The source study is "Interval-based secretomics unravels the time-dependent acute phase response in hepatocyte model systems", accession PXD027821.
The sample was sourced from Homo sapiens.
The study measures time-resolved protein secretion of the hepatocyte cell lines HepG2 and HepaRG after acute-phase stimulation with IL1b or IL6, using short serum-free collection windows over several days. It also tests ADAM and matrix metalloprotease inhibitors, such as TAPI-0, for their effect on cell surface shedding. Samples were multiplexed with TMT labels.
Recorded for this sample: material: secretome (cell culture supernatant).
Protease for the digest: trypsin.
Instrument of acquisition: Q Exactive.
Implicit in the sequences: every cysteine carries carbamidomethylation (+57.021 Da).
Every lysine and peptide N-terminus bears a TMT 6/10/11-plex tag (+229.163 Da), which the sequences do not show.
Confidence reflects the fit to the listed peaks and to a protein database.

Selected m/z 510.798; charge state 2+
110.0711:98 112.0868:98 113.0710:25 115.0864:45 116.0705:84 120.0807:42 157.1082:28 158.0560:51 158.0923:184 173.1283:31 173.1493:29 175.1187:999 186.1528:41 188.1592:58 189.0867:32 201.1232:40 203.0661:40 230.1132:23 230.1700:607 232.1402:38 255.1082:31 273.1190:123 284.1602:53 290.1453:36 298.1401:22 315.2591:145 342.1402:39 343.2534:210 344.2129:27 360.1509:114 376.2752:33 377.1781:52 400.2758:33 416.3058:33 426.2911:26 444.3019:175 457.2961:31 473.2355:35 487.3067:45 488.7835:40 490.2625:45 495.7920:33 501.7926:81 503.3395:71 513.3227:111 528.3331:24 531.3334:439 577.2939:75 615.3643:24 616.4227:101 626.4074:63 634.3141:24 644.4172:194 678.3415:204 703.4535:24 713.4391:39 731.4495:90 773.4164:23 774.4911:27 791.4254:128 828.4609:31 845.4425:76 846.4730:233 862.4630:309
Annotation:
y_1 +R: 175.1187
y_2 +D: 290.1453
y_3 +S: 377.1781
y_4 +L: 490.2625
y_5 +S: 577.2939
y_6 +T: 678.3415
b_1 +L: 343.2534
b_2 +T: 444.3019
b_3 +S: 531.3334
b_4 +L: 644.4172
b_5 +S: 731.4495
b_6 +D: 846.4730
y_1-H2O: 157.1082
y_1-NH3: 158.0923
y_2-NH3: 273.1190
y_3-NH3: 360.1509
y_4-NH3: 473.2355
b_2-H2O: 426.2911
b_3-H2O: 513.3227
b_4-H2O: 626.4074
b_5-H2O: 713.4391
b_6-H2O: 828.4609
a_1: 315.2591
a_2: 416.3058
a_3: 503.3395
a_4: 616.4227
a_5: 703.4535
precursor-H2O²⁺: 501.7926
internal SL-CO: 173.1283
internal TS: 189.0867
internal SL: 201.1232
internal SD: 203.0661
Imm-R-NH3: 112.0868
cleaved tag: 230.1700
Best candidate: LTSLSDR
Confidence: near certain, 99%
Not ruled out: n/a
Modified residues: only the fixed ones | Bond coverage: 6 of 6 | Order not fixed by the main ion series: none